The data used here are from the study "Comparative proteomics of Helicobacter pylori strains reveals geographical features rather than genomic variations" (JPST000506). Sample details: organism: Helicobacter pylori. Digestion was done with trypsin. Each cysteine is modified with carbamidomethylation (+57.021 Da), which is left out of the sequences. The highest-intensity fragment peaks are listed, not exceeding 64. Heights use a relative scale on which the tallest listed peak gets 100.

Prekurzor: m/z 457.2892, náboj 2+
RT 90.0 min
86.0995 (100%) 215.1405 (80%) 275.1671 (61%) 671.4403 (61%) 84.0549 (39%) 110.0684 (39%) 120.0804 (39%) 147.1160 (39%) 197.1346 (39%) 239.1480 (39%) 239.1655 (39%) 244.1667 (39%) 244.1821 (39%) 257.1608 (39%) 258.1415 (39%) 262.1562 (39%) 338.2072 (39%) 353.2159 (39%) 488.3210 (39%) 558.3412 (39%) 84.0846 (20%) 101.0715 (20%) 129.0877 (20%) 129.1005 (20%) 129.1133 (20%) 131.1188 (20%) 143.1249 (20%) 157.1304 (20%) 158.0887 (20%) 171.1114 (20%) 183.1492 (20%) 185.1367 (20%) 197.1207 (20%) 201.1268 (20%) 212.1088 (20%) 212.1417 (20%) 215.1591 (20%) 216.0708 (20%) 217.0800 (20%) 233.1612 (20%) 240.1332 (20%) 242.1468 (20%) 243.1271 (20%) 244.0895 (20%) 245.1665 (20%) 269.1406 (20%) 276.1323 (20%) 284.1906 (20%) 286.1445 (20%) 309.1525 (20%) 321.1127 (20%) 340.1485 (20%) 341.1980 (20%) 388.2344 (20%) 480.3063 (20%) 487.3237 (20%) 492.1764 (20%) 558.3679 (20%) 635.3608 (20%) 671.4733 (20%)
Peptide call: EIIAVIQK
Match confidence: high
Elemental formula: C42H76N10O12
Theoretical neutral mass: 912.5644 Da
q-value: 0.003
From protein: Cell division topological specificity factor (minE, O25099)
Position in protein: 41-48
What each peak is:
mz,ion
101.0715,immonium Q
129.1005,y1-H2O
147.1160,y1
215.1405,a2
243.1271,b2
244.1667,y4(2+)
257.1608,y2-H2O
258.1415,y2-NH3
275.1671,y2
338.2072,b3-H2O
487.3237,y4
558.3679,y5
671.4403,y6